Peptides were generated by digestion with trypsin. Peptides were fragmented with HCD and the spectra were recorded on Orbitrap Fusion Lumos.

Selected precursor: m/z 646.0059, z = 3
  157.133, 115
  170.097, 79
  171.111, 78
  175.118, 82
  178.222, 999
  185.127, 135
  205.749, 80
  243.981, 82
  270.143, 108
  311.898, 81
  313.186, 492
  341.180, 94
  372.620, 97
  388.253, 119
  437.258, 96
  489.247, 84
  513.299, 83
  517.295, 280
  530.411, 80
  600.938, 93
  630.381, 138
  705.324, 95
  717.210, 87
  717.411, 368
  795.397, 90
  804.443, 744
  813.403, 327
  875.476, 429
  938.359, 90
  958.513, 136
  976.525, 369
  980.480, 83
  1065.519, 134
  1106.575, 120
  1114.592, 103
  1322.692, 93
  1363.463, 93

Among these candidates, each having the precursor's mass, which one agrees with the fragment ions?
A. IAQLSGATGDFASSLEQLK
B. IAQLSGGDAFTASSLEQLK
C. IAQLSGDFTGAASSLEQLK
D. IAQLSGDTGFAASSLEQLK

B fits best.

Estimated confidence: 0.99
Identified fragments:
a2: 157.133
b2: 185.127
b3: 313.186
y3: 388.253
b5: 513.299
y4: 517.295
y5: 630.381
y6: 717.411
b9-H2O: 795.397
y7: 804.443
b9: 813.403
y8: 875.476
y9-H2O: 958.513
y9: 976.525
y10-NH3: 1106.575